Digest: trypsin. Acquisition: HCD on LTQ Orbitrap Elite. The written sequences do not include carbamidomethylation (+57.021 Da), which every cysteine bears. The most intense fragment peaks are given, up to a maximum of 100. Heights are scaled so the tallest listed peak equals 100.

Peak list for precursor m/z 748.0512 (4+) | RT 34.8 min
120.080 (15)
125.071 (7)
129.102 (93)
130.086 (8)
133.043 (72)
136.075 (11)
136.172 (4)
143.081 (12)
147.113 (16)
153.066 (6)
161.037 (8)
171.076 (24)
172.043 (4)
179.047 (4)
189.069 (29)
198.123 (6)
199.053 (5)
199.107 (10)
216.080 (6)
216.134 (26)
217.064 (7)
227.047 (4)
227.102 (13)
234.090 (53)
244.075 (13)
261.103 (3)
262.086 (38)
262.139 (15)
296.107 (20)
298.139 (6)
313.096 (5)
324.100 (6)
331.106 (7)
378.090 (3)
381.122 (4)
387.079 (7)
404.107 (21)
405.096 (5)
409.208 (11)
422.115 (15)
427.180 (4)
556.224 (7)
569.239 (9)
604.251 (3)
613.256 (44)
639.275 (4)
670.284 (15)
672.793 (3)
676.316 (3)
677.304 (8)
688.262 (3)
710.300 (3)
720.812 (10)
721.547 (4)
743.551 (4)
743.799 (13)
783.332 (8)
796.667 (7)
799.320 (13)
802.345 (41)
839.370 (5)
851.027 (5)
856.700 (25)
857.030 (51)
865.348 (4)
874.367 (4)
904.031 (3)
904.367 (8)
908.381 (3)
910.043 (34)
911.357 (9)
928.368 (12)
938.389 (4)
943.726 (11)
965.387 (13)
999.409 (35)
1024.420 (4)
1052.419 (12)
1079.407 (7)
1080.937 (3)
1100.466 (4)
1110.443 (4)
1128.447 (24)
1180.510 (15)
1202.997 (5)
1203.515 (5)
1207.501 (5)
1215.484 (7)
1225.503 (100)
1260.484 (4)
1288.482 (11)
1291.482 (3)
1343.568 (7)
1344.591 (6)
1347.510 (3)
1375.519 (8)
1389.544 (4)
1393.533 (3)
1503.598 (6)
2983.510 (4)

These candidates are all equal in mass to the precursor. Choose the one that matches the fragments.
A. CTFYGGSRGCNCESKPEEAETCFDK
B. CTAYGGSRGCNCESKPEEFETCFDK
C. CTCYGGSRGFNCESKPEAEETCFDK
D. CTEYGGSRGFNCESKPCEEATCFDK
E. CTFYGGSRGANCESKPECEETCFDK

CTCYGGSRGFNCESKPEAEETCFDK, option C. Matched b and y ions per candidate: 17 for A, 10 for B, 24 for C, 11 for D and 10 for E.

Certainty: 99%
Annotated peaks:
147.113 y1 +K
262.139 y2 +D
409.208 y3 +F
569.239 y4 +C
670.284 y5 +T
799.320 y6 +E
928.368 y7 +E
999.409 y8 +A
1128.447 y9 +E
1225.503 y10 +P
613.256 y10^2
677.304 y11^2 +K
720.812 y12^2 +S
865.348 y14^2 +CE
1024.420 y17^2 +GFN
783.332 y20^3 +GSR
1202.997 y21^2 +G
802.345 y21^3
856.700 y22^3 +Y
910.043 y23^3 +C
943.726 y24^3 +T
262.086 b2 +CT
422.115 b3 +C
1260.484 b11
129.102 y1-H2O
130.086 y1-NH3
911.357 y7-NH3
1110.443 y9-H2O
556.224 y9-NH3^2
1207.501 y10-H2O
604.251 y10-H2O^2
244.075 b2-H2O
404.107 b3-H2O
133.043 a1
234.090 a2
743.551 prec-H2O^4
743.799 prec-NH3^4
198.123 int. SK-H2O
199.107 int. PE-CO
216.134 int. SK
227.102 int. PE
296.107 int. CY-CO
298.139 int. PEA
324.100 int. CY
381.122 int. CYG
427.180 int. PEAE
120.080 imm. F
136.075 imm. Y
857.030 y22^3 iso1